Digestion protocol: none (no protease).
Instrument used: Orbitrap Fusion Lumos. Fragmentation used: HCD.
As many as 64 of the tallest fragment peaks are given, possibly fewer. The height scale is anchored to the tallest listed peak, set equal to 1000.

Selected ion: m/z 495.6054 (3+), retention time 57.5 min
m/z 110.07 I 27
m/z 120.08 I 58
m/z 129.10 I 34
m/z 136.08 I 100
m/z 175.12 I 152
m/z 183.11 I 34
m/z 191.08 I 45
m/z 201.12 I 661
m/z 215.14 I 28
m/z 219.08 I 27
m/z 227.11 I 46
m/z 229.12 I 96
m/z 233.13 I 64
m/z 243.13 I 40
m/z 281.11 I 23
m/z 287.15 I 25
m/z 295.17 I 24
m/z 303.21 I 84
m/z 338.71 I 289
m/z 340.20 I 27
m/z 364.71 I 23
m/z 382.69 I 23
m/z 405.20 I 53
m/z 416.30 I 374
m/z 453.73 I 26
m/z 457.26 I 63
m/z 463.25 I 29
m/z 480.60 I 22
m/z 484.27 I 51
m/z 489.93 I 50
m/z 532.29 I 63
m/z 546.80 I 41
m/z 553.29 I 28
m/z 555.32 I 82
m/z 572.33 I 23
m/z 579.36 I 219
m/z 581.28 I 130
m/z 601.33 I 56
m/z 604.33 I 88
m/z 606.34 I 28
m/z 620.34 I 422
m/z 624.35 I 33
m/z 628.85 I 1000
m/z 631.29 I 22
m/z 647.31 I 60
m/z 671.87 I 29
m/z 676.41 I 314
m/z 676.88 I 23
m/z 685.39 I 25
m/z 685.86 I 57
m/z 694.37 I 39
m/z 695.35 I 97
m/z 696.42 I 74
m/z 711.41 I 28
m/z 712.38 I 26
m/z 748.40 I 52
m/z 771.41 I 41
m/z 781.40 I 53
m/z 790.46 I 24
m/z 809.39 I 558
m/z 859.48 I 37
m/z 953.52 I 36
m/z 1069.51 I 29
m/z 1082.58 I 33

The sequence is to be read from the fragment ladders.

The precursor ion at m/z 495.6054 carries charge 3+, so its neutral mass is 1483.794 Da.

Starting from water plus a proton (19.018), the y series reads from the C-terminus:
y1 175.12: +156.10 = R
y2 303.21: +128.09 = K
y3 416.30: +113.09 = L/I
y4 579.36: +163.06 = Y
y5 676.41: +97.05 = P
y6 790.46: +114.05 = N
y7 953.52: +163.06 = Y
Delta mass, final y ion to intact peptide (MH+): 531.28 = a stretch of undetermined residues

Stepping through the b ions from the N-terminus, beginning from a proton (1.007):
b2 229.12: +228.11 = a gap consistent with D + L/I, or E + V, or M + P
b4 532.29: +303.17 = a gap consistent with F + R
b5 695.35: +163.06 = Y
b6 809.39: +114.04 = N
b8 1069.51: +260.12 = a gap consistent with L/I + M(+15.99), or P + Y
From the last b ion up to MH+ less water: 397.28 = a stretch of undetermined residues

What the steps support is <gap 228.11><gap 303.17>YNPYLKR; they leave the rest open. L is written for L/I.

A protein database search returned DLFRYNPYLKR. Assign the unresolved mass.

DL weighs 228.111, for the gap of 228.11.
FR weighs 303.170, for the gap of 303.17.
The whole peptide comes to 1483.794 Da, against 1483.794 measured.

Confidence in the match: firm
Fragment assignments:
628.85: y9++
201.12: a2
809.39: b6
620.34: y9-NH3++
416.30: y3
676.41: y5
338.71: y5++
579.36: y4
175.12: y1
581.28: FRYN internal
136.08: immonium Y
695.35: b5
229.12: b2
303.21: y2
555.32: y8++
532.29: b4
457.26: y10+++
120.08: immonium F
405.20: b6++
781.40: a6
489.93: p-NH3+++
546.80: y8-NH3++
953.52: y7
1069.51: b8
453.73: b7++
685.39: y10++
790.46: y6
676.88: y10-NH3++